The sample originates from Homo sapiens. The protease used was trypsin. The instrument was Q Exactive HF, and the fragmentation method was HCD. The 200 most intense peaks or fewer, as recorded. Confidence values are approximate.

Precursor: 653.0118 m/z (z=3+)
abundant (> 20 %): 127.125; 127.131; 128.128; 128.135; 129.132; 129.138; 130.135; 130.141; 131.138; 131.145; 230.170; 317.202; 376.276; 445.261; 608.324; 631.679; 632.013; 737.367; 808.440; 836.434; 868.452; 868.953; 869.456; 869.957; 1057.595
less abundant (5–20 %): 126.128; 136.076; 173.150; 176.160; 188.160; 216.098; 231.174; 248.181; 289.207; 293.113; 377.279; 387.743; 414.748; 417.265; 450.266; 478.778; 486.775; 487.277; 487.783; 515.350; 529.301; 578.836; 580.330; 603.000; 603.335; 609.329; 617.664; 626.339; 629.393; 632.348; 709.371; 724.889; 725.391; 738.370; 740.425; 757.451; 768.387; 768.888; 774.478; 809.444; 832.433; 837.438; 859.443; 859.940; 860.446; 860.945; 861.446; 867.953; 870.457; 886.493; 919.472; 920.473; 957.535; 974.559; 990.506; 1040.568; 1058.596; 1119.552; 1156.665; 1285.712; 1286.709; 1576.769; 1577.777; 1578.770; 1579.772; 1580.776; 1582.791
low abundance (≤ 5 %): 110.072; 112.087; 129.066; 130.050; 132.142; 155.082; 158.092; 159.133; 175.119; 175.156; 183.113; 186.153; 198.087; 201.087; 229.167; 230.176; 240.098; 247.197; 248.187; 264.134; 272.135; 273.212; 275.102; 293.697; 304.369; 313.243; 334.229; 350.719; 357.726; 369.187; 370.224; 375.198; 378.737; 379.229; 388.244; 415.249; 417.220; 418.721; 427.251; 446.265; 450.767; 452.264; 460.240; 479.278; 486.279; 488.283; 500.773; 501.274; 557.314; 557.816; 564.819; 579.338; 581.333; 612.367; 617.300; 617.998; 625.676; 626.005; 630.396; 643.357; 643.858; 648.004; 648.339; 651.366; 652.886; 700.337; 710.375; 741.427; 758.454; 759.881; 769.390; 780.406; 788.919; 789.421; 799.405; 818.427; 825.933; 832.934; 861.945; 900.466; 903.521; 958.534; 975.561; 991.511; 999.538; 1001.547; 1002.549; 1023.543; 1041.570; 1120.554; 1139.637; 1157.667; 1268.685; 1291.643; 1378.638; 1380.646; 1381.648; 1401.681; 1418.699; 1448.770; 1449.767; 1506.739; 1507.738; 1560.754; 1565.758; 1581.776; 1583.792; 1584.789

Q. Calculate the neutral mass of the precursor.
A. From (m/z − 1.00728) × 3 we get 1956.014 Da.

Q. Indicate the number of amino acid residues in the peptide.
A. Residues: 12.

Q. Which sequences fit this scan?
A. (tmt)-SQYEVM(ox)AEQNRK(tmt) - 0.99

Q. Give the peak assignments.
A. 376.276 = y1, 774.478 = y4, 387.743 = y4++, 903.521 = y5, 452.264 = y5++, 974.559 = y6, 317.202 = b1, 445.261 = b2, 608.324 = b3, 737.367 = b4, 836.434 = b5, 515.350 = y2-NH3, 629.393 = y3-NH3, 757.451 = y4-NH3, 379.229 = y4-NH3++, 886.493 = y5-NH3, 957.535 = y6-NH3, 478.778 = y6-H2O++, 1057.595 = y7-CH4SO, 1156.665 = y8-CH4SO, 1285.712 = y9-CH4SO, 1448.770 = y10-CH4SO, 427.251 = b2-H2O, 818.427 = b5-H2O, 919.472 = b6-CH4SO, 990.506 = b7-CH4SO, 1119.552 = b8-CH4SO, 289.207 = a1, 417.265 = a2, 580.330 = a3, 709.371 = a4, 808.440 = a5, 631.679 = precursor-CH4SO+++, 112.087 = imm(R-NH3), 136.076 = imm(Y), 230.170 = cleaved tag, 126.128 = reporter ion, 127.125 = reporter ion, 127.131 = reporter ion, 128.128 = reporter ion, 128.135 = reporter ion, 129.132 = reporter ion, 129.138 = reporter ion, 130.135 = reporter ion, 130.141 = reporter ion, 131.138 = reporter ion, 131.145 = reporter ion, 132.142 = reporter ion isotope, 231.174 = cleaved tag isotope, 377.279 = y1 isotope, 388.244 = y4++ isotope, 446.265 = b2 isotope, 479.278 = y6-H2O++ isotope, 581.333 = a3 isotope, 609.329 = b3 isotope, 630.396 = y3-NH3 isotope, 632.013 = precursor-CH4SO+++ isotope, 632.348 = precursor-CH4SO+++ 2nd isotope, 710.375 = a4 isotope, 738.370 = b4 isotope, 758.454 = y4-NH3 isotope, 809.444 = a5 isotope, 837.438 = b5 isotope, 920.473 = b6-CH4SO isotope, 958.534 = y6-NH3 isotope, 975.561 = y6 isotope, 991.511 = b7-CH4SO isotope, 1058.596 = y7-CH4SO isotope, 1120.554 = b8-CH4SO isotope, 1157.667 = y8-CH4SO isotope, 1286.709 = y9-CH4SO isotope, 1449.767 = y10-CH4SO isotope

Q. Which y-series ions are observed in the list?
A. y1, y4, y5 and y6.

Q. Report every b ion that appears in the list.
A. b1, b2, b3, b4 and b5.